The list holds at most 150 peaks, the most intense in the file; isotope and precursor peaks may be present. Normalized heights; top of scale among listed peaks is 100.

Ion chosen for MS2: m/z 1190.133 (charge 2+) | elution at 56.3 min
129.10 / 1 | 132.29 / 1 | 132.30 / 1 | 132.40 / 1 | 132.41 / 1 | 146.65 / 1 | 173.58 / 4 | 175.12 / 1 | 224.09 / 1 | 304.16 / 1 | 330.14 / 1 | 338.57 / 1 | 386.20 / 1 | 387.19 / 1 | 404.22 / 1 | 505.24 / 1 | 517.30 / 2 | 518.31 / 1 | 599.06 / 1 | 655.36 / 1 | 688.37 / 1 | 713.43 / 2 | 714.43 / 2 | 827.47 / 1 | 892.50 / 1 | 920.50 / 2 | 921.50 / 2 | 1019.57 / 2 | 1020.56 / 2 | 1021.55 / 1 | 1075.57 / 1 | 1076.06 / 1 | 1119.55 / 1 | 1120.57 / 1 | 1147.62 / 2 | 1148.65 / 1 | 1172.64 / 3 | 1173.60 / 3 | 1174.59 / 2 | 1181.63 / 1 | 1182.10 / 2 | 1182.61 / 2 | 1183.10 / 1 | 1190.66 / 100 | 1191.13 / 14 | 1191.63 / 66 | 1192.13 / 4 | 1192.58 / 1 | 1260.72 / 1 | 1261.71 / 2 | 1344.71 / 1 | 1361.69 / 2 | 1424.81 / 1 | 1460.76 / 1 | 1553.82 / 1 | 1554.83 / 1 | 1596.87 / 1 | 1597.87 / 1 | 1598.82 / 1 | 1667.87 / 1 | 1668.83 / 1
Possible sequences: {"VLQSNIQHVQLYENPVLQEK": "90%"}
Calculated monoisotopic mass: 2378.2594 Da | Explained intensity: 7% | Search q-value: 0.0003 | Protein: Peptide-N(4)-(N-acetyl-beta-glucosaminyl)asparagine amidase (Ngly1, Q9JI78) | Protein positions: 171-190 | Taxon: Mus musculus | Neutral mass: 2378.251 Da | Order taken from the database: V1-H8, Y12-E13, P15-V16, Q18-K20
Assigned peaks:
  129.10 y1-H2O
  386.20 y3-H2O
  387.19 y3-NH3
  404.22 y3
  517.30 y4
  518.31 y4 isotope
  713.43 y6
  827.47 y7
  920.50 b8
  921.50 b8 isotope
  1019.57 b9
  1147.62 b10
  1181.63 prec-NH3++
  1260.72 b11

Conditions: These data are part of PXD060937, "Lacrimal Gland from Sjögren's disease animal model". The biological source of the sample is Mus musculus. Conditions of this sample: material: lacrimal gland; strain: BALB/c; health: healthy control; time: 38 weeks of age; extract: urea lysate, S-Trap tryptic digest. For digestion, trypsin was used. Fragmentation was carried out by HCD, with Orbitrap Fusion ETD as the instrument.